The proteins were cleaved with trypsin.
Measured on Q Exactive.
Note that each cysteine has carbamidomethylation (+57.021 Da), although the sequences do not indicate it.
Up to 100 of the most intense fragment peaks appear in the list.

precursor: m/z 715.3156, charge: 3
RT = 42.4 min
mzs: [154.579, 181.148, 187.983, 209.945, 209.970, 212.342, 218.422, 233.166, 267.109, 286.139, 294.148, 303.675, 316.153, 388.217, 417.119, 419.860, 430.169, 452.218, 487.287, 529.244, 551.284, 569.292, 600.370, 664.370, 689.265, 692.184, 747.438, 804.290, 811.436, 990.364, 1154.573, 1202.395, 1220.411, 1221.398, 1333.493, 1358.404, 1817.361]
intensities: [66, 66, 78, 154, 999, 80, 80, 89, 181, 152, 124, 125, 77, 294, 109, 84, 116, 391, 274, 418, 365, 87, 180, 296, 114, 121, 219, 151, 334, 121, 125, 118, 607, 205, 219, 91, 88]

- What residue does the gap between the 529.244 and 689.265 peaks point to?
  It works out to 160.021, which fits cysteine (C) with carbamidomethylation (residue mass 160.031).

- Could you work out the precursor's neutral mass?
  2142.925 Da, obtained as 3 × (m/z − 1.00728).

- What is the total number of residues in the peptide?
  18 residues.

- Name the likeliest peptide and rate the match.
  1. HEYVCDGEDDIFLVSAM[Oxidation]K	firm, 99%

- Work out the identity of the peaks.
  294.148 y2, 452.218 y4, 551.284 y5, 664.370 y6, 811.436 y7, 1154.573 y10, 267.109 b2, 430.169 b3, 529.244 b4, 689.265 b5, 804.290 b6, 990.364 b8, 1220.411 b10, 1333.493 b11, 388.217 y4-CH4SO, 487.287 y5-CH4SO, 600.370 y6-CH4SO, 747.438 y7-CH4SO, 1202.395 b10-H2O

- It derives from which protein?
  Endoglycoceramidase (DDB_G0270074, Q55CF6), residues 324 to 341.

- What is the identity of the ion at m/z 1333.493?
  Ion: b11. m/z: 1333.493. Corresponds to the first 11 residues (HEYVCDGEDDI), charge 1+.

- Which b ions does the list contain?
  b2, b3, b4, b5, b6, b8, b10 and b11.

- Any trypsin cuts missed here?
  Missed cleavages: none.